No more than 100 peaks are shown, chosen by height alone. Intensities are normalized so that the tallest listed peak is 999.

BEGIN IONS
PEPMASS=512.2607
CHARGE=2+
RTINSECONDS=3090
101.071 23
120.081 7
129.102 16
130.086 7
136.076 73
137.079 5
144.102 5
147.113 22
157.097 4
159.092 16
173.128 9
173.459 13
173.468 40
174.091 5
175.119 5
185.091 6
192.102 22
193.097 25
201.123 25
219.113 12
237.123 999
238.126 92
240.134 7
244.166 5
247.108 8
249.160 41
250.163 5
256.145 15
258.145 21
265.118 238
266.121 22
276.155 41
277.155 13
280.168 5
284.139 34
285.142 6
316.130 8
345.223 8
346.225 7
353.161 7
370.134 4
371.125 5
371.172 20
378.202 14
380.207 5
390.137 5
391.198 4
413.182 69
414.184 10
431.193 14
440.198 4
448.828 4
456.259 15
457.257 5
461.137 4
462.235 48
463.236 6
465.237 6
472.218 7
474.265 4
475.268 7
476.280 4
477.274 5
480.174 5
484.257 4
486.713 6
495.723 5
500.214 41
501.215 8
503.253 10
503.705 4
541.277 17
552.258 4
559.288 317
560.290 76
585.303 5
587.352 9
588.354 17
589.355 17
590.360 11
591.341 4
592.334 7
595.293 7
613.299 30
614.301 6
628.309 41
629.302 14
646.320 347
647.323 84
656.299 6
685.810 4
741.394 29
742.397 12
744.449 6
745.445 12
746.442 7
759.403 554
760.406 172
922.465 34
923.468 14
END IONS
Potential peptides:
1. TYISPWEK, firm, 99%
Modified residues: none
Molecular formula: C49H70N10O14
Matched intensity: 89%
Cleavages seen: 7 of 7
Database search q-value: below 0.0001
Source protein: Myozenin-1 (MYOZ1, Q4PS85)
Neutral mass: 1022.507 Da
Stretches of unproven order: none
Peak identities: y1-H2O = 129.102; y1-NH3 = 130.086; immonium Y = 136.076; immonium Y 13C = 137.079; y1 = 147.113; int. SP-CO = 157.097; immonium W = 159.092; int. IS-CO = 173.128; int. SP = 185.091; int. IS = 201.123; a2 = 237.123; a2 13C = 238.126; b2-H2O = 247.108; int. YI-CO = 249.160; int. YI-CO 13C = 250.163; int. PW-CO = 256.145; y2-H2O = 258.145; b2 = 265.118; b2 13C = 266.121; y2 = 276.155; int. YI = 277.155; int. PW = 284.139; int. PW 13C = 285.142; int. WE = 316.130; int. SPW-H2O = 353.161; int. SPW = 371.172; b3 = 378.202; y6^2+ = 380.207; int. PWE = 413.182; int. PWE 13C = 414.184; y3 = 462.235; y3 13C = 463.236; b4 = 465.237; int. ISPW = 484.257; int. SPWE = 500.214; int. SPWE 13C = 501.215; prec-H2O^2+ = 503.253; y4-H2O = 541.277; y4 = 559.288; y4 13C = 560.290; y5-H2O = 628.309; y5 = 646.320; y5 13C = 647.323; y6-H2O = 741.394; y6-H2O 13C = 742.397; y6 = 759.403; y6 13C = 760.406; y7 = 922.465; y7 13C = 923.468

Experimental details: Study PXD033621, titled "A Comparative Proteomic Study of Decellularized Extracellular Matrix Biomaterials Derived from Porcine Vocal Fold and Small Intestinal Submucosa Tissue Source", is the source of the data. Sample: Sus scrofa. Recorded for this sample: material: vocal fold; treatment: native (not decellularized). The protein sample was treated with trypsin for digestion. Measurements were performed with Orbitrap Fusion as the instrument.